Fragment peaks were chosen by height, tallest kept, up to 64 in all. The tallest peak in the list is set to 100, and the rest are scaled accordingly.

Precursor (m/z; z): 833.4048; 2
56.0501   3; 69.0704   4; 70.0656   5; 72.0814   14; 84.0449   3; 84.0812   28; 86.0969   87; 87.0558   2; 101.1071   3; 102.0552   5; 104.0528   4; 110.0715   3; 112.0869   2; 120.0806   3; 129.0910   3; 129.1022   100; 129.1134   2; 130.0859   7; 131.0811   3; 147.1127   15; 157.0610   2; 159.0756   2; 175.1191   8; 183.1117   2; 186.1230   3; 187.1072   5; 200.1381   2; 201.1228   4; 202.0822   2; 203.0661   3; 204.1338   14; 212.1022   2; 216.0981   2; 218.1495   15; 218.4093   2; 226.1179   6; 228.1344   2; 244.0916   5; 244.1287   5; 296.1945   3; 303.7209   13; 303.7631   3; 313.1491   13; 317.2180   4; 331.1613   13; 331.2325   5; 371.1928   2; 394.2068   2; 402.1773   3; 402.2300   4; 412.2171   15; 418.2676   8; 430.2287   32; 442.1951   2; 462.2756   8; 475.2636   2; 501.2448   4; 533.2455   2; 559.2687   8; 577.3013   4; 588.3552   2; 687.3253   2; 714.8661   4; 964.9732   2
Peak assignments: y1 +K 147.1127, y2 +A 218.1495, y3 +L 331.2325, y4 +M 462.2756, y5 +D 577.3013, b2 +SD 203.0661, b3 +K 331.1613, b4 +V 430.2287, b5 +E 559.2687, b7 +GA 687.3253, y1-H2O 129.1022, y1-NH3 130.0859, y2-H2O 200.1381, y2-NH3 201.1228, b3-H2O 313.1491, b4-H2O 412.2171, int. AS-CO 131.0811, int. AS 159.0756, int. GAS 216.0981, int. DK 244.1287, imm. V 72.0814, imm. E-H2O 84.0449, imm. K-NH3 84.0812, imm. L/I 86.0969, imm. K 101.1071, imm. E 102.0552, imm. M 104.0528
Candidate: SDKVEGASSIDDMLAK (prob. 99%)
Formula: C68H116N18O28S; Theoretical neutral mass: 1664.7927 Da; Mass error: +1.4 ppm; Intensity explained: 75%; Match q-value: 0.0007; Protein match: 6-phosphogluconate dehydrogenase (FTRO_0030920, A0A3F3H2I4); Measured neutral mass: 1664.795 Da; Order taken from the database: S1-D2, G6-A7, S8-D11

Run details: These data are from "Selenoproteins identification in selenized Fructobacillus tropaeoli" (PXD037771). The sample was sourced from Fructobacillus tropaeoli. Conditions of this sample: strain: CRL 2034; material: cell-free extract; medium: MRSf; time: 24 h growth; extract: size-exclusion chromatography selenium peak fraction, trypsin digest. The peptides result from digestion with trypsin. Run on Q Exactive HF, fragmented with HCD.